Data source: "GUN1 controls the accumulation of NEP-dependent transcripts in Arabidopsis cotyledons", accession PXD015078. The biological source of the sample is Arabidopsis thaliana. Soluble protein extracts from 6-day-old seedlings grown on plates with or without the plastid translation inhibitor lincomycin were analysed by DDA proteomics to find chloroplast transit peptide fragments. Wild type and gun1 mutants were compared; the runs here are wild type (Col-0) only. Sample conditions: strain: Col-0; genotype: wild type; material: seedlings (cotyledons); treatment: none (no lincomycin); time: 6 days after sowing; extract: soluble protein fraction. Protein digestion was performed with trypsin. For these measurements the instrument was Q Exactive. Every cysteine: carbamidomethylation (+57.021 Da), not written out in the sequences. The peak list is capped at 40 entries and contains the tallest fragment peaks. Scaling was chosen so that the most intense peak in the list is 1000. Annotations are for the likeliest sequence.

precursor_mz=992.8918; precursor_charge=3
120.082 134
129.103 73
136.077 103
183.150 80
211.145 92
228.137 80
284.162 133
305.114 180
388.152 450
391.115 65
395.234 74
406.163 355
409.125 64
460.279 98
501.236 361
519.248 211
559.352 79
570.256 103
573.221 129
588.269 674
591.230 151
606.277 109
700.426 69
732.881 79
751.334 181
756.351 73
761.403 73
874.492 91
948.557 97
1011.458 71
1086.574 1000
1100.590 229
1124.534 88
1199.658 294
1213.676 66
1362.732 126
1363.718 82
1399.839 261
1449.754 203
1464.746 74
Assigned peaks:
395.234 → y3 +FTK
948.557 → y9
1399.839 → y13
700.426 → y13++
1011.458 → b10
1124.534 → b11 +I
1464.746 → b14 +LNL
732.881 → b14++
1100.590 → b21++
129.103 → y1-H2O
874.492 → y8-NH3
120.082 → imm. F
Candidate: IHSENSGNTAILNLLPLLQGNVGLIFTK
Probability: 0.90
Modified residues: none
Mass error: +3.1 ppm
Neutral mass: 2975.654 Da
Stretches of unproven order: I1-A10, L12-L14, P16-Q19, G20-N21, V22-I25, F26-K28